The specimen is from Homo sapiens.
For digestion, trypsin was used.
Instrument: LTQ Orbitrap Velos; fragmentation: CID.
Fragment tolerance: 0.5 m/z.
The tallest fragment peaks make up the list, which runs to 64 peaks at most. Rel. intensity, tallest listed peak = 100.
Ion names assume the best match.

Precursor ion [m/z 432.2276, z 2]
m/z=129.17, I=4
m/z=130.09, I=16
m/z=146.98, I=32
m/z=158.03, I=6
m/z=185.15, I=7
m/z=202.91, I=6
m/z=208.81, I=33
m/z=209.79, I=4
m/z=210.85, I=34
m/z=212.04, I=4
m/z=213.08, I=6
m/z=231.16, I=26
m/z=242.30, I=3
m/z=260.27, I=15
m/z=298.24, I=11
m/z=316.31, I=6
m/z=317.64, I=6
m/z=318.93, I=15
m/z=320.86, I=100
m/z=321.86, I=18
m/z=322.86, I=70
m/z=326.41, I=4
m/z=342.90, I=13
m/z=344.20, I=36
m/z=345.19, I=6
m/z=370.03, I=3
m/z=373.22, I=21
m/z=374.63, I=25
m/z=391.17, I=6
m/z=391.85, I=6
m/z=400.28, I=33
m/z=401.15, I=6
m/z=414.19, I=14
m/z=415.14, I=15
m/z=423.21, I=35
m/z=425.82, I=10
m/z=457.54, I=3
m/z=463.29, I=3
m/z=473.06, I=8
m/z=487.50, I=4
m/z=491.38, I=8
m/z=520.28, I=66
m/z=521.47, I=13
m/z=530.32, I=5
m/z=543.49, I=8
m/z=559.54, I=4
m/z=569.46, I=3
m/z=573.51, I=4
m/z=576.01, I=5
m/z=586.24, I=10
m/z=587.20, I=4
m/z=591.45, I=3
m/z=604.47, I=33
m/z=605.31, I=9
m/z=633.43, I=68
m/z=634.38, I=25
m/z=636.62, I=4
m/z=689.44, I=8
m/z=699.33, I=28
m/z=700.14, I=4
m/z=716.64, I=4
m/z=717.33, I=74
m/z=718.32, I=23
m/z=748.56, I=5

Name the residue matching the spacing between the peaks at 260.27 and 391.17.
gap=130.90; residue=methionine (M); residue mass=131.04

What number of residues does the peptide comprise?
It has 7 residues.

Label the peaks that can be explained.
b6 717.33 | y5 633.43 | y4 520.28 | b3 344.20 | prec-H2O^2 423.21 | y1 146.98 | b6-H2O 699.33 | b2 231.16 | y5 iso1 634.38 | b6 iso1 718.32 | y3-H2O 373.22 | y1-NH3 130.09 | y2 260.27 | y4 iso1 521.47 | b5-H2O 586.24 | a6 689.44 | y3 391.17 | a3 316.31 | b2-H2O 213.08 | b6-H2O iso1 700.14 | b5-H2O iso1 587.20 | y1-H2O 129.17 | y2-H2O 242.30

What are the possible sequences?
#1 ETIEMLK (high)

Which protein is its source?
Neuron navigator 3 (NAV3, Q8IVL0), residues 1632 to 1638.